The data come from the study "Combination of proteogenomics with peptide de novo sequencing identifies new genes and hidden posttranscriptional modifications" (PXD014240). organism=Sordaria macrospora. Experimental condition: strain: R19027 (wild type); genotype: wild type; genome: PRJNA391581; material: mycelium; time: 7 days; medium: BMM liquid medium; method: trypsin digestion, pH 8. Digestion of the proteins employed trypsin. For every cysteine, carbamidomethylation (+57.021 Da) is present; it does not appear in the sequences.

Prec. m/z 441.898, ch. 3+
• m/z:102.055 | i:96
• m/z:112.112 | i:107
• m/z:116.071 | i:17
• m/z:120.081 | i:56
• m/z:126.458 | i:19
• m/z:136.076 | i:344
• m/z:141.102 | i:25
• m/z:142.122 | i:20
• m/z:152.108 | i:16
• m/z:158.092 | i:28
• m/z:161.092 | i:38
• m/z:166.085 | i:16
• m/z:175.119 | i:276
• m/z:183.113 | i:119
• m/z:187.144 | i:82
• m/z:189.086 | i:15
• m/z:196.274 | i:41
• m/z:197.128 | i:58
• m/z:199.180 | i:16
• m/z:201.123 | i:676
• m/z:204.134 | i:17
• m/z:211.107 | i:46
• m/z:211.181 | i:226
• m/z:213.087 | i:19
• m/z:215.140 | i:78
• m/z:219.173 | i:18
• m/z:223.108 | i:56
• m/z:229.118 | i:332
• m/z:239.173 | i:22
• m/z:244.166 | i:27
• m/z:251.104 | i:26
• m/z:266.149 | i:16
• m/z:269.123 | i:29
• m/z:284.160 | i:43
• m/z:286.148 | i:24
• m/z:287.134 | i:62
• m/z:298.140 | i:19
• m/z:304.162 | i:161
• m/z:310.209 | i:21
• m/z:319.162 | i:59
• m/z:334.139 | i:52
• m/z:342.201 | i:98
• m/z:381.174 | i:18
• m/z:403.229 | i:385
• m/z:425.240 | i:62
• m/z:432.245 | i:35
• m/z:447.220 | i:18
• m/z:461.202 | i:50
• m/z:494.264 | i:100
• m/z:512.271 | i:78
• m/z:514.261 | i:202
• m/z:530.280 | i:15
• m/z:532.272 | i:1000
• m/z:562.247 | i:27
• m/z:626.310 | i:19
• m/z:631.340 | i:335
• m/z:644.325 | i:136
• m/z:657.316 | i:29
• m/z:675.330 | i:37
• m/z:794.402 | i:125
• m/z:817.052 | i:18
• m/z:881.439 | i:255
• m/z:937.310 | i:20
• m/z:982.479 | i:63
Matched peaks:
y1+	175.119
y2+	304.162
y3+	403.229
y4+	532.272
y5+	631.340
y6+	794.402
y7+	881.439
y8+	982.479
b2+	229.118
b3+	342.201
b5+	530.280
y1-NH3+	158.092
y2-H2O+	286.148
y2-NH3+	287.134
y4-H2O+	514.261
b2-H2O+	211.107
b4-H2O+	425.240
b5-H2O+	512.271
b6-H2O+	675.330
a2+	201.123
int(TS-CO)	161.092
int(LT-CO)	187.144
int(TS)	189.086
int(LT-H2O)	197.128
int(LT)	215.140
int(SY-CO)	223.108
int(SY)	251.104
immonium E	102.055
immonium Y	136.076
Plausible peptides:
#1 DLLTSYVEVER | 99%
Elemental formula: C58H94N14O21 | Theoretical neutral mass: 1322.6718 Da | Backbone bonds with an ion: 9 of 10 | From protein: Biotin carboxylase (SMACR_09567, A0A8S8ZG96) | Position in protein: 922-932 | Observed mass: 1322.672 Da | Residues the ladder does not order: D1-L2